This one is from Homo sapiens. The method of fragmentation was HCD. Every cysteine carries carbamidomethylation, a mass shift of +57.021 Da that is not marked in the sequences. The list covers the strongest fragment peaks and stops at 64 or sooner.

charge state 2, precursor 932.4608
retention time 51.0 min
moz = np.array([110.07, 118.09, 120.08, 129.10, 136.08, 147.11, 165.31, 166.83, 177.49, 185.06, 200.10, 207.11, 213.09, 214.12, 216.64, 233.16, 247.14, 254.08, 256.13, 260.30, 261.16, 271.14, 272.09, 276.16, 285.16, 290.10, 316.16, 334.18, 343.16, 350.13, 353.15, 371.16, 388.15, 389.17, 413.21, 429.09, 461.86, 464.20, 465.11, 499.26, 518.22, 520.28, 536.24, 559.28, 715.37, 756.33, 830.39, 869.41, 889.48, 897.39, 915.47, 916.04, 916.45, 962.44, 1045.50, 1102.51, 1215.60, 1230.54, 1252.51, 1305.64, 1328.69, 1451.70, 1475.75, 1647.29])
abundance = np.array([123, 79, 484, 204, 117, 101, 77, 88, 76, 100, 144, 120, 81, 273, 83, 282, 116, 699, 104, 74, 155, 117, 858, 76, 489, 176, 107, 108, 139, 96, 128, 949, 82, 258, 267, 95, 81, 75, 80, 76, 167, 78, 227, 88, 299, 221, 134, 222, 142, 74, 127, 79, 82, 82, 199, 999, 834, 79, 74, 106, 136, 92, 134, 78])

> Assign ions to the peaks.
y1 at 118.09 | Imm-F at 120.08 | b2-H2O at 185.06 | int PD at 213.09 | int FI-CO at 233.16 | int VF at 247.14 | int FI at 261.16 | b3-H2O at 272.09 | y3 at 276.16 | int LGN at 285.16 | b3 at 290.10 | int SVF-H2O at 316.16 | int SVF at 334.18 | b4-H2O at 371.16 | int GNTD at 388.15 | b4 at 389.17 | b5-H2O at 518.22 | b5 at 536.24 | y6 at 559.28 | y7 at 715.37 | y8 at 830.39 | b9-H2O at 915.47 | b9-NH3 at 916.45 | y10 at 1045.50 | y11 at 1102.51 | y12 at 1215.60 | b12 at 1305.64 | y13 at 1328.69 | y14 at 1475.75

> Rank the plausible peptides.
DSSVFILGNTDRPDASAV [99%]